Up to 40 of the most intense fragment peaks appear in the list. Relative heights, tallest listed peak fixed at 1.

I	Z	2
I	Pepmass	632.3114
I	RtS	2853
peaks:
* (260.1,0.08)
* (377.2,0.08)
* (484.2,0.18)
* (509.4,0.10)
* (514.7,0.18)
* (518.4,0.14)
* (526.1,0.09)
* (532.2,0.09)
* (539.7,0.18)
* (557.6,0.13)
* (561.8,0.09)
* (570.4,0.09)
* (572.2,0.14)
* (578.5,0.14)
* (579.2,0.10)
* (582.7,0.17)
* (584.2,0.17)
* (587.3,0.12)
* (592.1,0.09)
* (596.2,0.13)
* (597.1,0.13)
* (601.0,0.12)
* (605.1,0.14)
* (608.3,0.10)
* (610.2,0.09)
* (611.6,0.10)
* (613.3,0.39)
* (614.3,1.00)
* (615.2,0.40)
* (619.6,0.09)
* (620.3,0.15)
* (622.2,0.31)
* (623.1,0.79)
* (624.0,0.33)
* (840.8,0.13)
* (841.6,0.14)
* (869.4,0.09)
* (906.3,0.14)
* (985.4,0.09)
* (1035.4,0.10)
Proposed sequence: DIEAM[Dioxidation]DPSILK
Certainty: 90%
Close rivals: -
Modifications: dioxidation on M5
Elemental formula: C53H90N12O21S
Precursor mass error: +1.4 ppm
Explained intensity: 20%
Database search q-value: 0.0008
Protein: Vesicle-fusing ATPase (NSF, P46459)
Location: 151-161
Taxon: Homo sapiens
Neutral mass: 1262.608 Da
Order not fixed by the main ion series: D1-I2, A4-M5, P7-I9, L10-K11
Assigned peaks: 260.1 = y2, 518.4 = y9++, 557.6 = y5, 592.1 = b5, 623.1 = precursor-H2O++, 906.3 = y8, 1035.4 = y9

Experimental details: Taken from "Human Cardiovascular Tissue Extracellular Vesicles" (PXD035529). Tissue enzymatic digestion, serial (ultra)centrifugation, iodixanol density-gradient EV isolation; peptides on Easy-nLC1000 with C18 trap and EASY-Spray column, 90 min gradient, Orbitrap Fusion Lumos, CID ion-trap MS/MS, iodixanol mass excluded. Experimental condition: organism: Homo sapiens; material: carotid artery tissue extracellular vesicles. Cleavage enzyme: trypsin. Fragmentation by CID; spectra measured on Orbitrap Fusion Lumos. Expect fragment mass errors of up to 0.5 m/z.